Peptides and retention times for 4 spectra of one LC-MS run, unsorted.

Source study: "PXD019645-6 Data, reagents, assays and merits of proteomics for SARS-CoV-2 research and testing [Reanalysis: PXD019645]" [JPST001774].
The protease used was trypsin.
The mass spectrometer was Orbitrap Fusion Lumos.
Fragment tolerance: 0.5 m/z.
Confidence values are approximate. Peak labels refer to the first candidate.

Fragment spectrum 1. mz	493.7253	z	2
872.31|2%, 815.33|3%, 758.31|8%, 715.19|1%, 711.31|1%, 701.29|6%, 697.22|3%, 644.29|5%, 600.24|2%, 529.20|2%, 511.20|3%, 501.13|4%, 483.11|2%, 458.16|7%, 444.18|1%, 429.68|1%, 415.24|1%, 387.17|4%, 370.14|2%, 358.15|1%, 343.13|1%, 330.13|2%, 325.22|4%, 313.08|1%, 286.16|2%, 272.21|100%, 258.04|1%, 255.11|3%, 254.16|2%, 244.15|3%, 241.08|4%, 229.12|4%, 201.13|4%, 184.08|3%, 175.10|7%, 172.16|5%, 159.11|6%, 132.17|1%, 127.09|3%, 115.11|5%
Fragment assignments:
175.10: y1
272.21: y2
387.17: y3
458.16: y4
644.29: y5
701.29: y6
758.31: y7
815.33: y8
115.11: b2
172.16: b3
229.12: b4
286.16: b5
343.13: b6
529.20: b7
600.24: b8
254.16: y2-H2O
255.11: y2-NH3
325.22: b6-H2O
511.20: b7-H2O
697.22: b9-H2O
201.13: a4
159.11: W immonium
Shortlist:
1) GGGGGGWADPR (firm, 99%)
Eluted at 5.2 min

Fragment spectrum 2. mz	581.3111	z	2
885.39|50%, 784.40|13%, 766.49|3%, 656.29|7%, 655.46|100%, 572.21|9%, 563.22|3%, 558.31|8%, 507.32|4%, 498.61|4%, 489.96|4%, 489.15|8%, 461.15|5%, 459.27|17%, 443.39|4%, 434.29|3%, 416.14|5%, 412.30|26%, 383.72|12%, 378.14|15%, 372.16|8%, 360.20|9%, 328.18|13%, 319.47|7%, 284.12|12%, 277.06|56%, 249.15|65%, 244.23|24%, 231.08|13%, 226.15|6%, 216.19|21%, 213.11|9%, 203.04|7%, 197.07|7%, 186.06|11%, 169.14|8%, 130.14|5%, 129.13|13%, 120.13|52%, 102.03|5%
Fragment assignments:
244.23: y2
372.16: y3
459.27: y4
558.31: y5
655.46: y6
328.18: y6^2
784.40: y7
885.39: y8
443.39: y8^2
277.06: b2
378.14: b3
507.32: b4
129.13: y1-H2O
226.15: y2-H2O
766.49: y7-H2O
383.72: y7-H2O^2
434.29: y8-H2O^2
360.20: b3-H2O
489.15: b4-H2O
249.15: a2
572.21: precursor-H2O^2
489.96: b4-H2O 13C
656.29: y6 13C
Shortlist:
1) FETEPVSKPK (firm, 99%)
Eluted at 4.3 min

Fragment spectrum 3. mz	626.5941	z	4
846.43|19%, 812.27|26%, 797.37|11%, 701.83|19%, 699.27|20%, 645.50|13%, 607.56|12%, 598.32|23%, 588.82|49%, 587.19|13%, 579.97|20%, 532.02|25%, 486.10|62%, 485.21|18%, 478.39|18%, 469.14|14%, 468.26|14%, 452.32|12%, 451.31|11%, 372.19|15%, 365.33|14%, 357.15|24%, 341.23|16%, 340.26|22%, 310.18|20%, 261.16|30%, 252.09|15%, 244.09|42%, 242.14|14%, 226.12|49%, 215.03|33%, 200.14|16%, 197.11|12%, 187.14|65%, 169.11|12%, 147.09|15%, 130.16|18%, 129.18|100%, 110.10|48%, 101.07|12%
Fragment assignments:
147.09: y1
261.16: y2
486.10: y4
587.19: y5
846.43: y14^2
215.03: b2
699.27: b6
812.27: b7
532.02: b9^2
588.82: b10^2
645.50: b11^2
701.83: b12^2
129.18: y1-H2O
372.19: y3-NH3
469.14: y4-NH3
310.18: b3-H2O
579.97: b10-H2O^2
187.14: a2
244.09: y2-NH3 or y4^2
468.26: y4-H2O or b12^3
110.10: H immonium
Shortlist:
1) (ac)-ATLKDQLIHNLLKEEQTPQNK (firm, 99%)
Eluted at 12.1 min

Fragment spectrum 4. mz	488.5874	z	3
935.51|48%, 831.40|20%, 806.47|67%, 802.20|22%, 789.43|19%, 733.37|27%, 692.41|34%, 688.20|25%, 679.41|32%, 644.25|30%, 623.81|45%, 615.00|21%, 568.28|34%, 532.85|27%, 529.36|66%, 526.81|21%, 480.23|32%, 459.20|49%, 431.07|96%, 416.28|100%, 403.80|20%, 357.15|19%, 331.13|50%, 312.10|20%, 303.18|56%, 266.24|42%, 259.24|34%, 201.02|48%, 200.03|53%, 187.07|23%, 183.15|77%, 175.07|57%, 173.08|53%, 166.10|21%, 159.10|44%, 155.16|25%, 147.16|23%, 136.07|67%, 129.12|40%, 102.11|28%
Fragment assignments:
175.07: y1
303.18: y2
416.28: y3
529.36: y4
692.41: y5
806.47: y6
403.80: y6^2
935.51: y7
532.85: y8^2
568.28: y9^2
200.03: b2
789.43: y6-NH3
312.10: b3-NH3
136.07: Y immonium
Shortlist:
1) AQEAEENYLIKR (firm, 99%)
Eluted at 6.0 min